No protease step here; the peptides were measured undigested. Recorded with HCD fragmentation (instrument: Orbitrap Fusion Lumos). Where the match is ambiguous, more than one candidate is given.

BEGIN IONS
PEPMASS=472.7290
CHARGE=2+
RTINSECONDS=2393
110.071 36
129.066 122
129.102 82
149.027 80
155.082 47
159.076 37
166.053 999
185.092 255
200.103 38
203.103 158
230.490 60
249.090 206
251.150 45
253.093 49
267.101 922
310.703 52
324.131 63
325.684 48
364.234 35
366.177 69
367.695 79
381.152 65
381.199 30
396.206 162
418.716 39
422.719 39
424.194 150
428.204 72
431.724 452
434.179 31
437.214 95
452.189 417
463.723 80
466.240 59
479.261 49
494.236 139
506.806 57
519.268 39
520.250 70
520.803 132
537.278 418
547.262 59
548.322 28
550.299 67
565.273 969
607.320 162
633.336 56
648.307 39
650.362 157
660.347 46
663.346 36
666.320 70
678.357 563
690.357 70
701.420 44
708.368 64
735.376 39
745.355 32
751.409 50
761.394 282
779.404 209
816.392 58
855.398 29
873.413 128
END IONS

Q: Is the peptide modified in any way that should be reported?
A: Yes - oxidation on M9.

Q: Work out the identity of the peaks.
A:
- 166.053: y1 +M[Oxidation]
- 267.101: y2 +T
- 745.355: y6
- 816.392: y7 +A
- 873.413: y8 +G
- 437.214: y8++
- 129.066: b2 +AG
- 200.103: b3 +A
- 452.189: b5 +DH
- 565.273: b6 +I
- 678.357: b7 +I
- 779.404: b8 +T
- 203.103: y2-CH4SO
- 249.090: y2-H2O
- 855.398: y8-H2O
- 428.204: y8-H2O++
- 434.179: b5-H2O
- 547.262: b6-H2O
- 660.347: b7-H2O
- 761.394: b8-H2O
- 381.199: b8-H2O++
- 424.194: a5
- 537.278: a6
- 650.362: a7
- 751.409: a8
- 463.723: precursor-H2O++
- 251.150: int HI
- 253.093: int DH
- 324.131: int ADH
- 364.234: int HII
- 366.177: int DHI
- 381.152: int GADH
- 479.261: int DHII
- 110.071: imm(H)

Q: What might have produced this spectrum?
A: AGADHIITM[Oxidation] [confident]

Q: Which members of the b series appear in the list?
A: b2, b3, b5, b6, b7 and b8.

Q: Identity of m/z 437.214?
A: m/z 437.214 is due to y8++, that is, the last 8 residues (GADHIITM), charge 2+.

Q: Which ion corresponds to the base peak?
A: The ion y1 gives the peak at m/z 166.053; it corresponds to the last residue (M), charge 1+.

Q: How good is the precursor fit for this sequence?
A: Computed m/z 472.7289, giving +0.1 ppm error.